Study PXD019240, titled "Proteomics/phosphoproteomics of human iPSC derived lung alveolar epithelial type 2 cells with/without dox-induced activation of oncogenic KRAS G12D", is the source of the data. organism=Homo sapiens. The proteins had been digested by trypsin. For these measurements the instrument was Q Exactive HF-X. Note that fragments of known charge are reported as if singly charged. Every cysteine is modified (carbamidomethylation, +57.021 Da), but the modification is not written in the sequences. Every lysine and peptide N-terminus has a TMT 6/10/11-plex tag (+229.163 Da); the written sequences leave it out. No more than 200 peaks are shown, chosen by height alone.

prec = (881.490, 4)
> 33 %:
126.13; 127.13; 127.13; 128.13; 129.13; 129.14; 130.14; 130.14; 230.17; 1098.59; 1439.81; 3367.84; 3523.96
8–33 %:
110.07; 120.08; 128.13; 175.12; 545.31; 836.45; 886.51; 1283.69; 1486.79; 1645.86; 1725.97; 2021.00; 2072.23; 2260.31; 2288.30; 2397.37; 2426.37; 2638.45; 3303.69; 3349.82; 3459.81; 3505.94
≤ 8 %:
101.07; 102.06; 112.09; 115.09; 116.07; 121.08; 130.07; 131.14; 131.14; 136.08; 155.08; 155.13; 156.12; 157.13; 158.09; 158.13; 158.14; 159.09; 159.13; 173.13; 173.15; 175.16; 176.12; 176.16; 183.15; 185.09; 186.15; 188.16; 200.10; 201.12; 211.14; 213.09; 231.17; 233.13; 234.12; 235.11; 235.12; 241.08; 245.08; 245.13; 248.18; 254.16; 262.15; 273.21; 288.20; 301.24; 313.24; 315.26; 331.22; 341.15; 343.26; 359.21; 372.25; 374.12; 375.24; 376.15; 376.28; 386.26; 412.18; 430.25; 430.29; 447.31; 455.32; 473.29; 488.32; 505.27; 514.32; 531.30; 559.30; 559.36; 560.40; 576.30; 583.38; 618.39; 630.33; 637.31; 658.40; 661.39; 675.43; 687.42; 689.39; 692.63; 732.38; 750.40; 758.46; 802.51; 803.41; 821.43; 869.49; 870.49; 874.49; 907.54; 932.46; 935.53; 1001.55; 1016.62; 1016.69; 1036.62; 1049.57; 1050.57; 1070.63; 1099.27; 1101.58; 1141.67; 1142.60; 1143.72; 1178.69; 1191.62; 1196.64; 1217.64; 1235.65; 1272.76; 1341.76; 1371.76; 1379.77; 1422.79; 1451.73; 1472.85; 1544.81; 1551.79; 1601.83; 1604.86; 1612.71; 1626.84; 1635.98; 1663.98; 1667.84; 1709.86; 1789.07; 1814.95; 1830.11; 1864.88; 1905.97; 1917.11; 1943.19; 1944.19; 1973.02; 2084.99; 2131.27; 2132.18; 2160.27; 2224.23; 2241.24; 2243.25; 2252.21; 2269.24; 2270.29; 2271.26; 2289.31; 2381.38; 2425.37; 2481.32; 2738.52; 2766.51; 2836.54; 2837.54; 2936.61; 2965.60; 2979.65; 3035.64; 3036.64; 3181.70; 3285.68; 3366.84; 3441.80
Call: LSDLQKEAEKLESEHPDQAQAILSR
How sure: near certain
Close rivals: none
Modifications: only the fixed ones | Molecular formula: C144[13C]12H259N38[15N]3O50 | Theoretical neutral mass: 3521.9298 Da | Bonds covered: 21 of 24 | Species: Homo sapiens | Precursor neutral mass: 3521.931 Da
Labelled peaks: 175.12 [y(1)] | 262.15 [y(2)] | 375.24 [y(3)] | 488.32 [y(4)] | 559.36 [y(5)] | 687.42 [y(6)] | 758.46 [y(7)] | 886.51 [y(8)] | 1001.55 [y(9)] | 1098.59 [y(10)] | 1235.65 [y(11)] | 1451.73 [y(13)] | 343.26 [b(1)] | 430.29 [b(2)] | 545.31 [b(3)] | 658.40 [b(4)] | 1143.72 [b(6)] | 1272.76 [b(7)] | 1472.85 [b(9)] | 1830.11 [b(10)] | 1943.19 [b(11)] | 2072.23 [b(12)] | 1036.62 [b(12)++] | 2288.30 [b(14)] | 2425.37 [b(15)] | 2836.54 [b(19)] | 3035.64 [b(21)] | 158.09 [y(1)-NH3] | 245.13 [y(2)-NH3] | 869.49 [y(8)-NH3] | 1217.64 [y(11)-H2O] | 2270.29 [b(14)-H2O] | 315.26 [a(1)] | 2260.31 [a(14)] | 2397.37 [a(15)] | 341.15 [internal-PDQ] | 412.18 [internal-PDQA] | 101.07 [immonium Q] | 102.06 [immonium E] | 110.07 [immonium H] | 112.09 [immonium R-NH3] | 230.17 [whole tag] | 126.13 [reporter ion] | 127.13 [reporter ion] | 127.13 [reporter ion] | 128.13 [reporter ion] | 128.13 [reporter ion] | 129.13 [reporter ion] | 129.14 [reporter ion] | 130.14 [reporter ion] | 130.14 [reporter ion] | 131.14 [reporter ion] | 131.14 [reporter ion] | 176.12 [y(1) iso1] | 231.17 [whole tag iso1] | 870.49 [y(8)-NH3 iso1] | 1944.19 [b(11) iso1] | 2289.31 [b(14) iso1] | 2837.54 [b(19) iso1] | 3036.64 [b(21) iso1]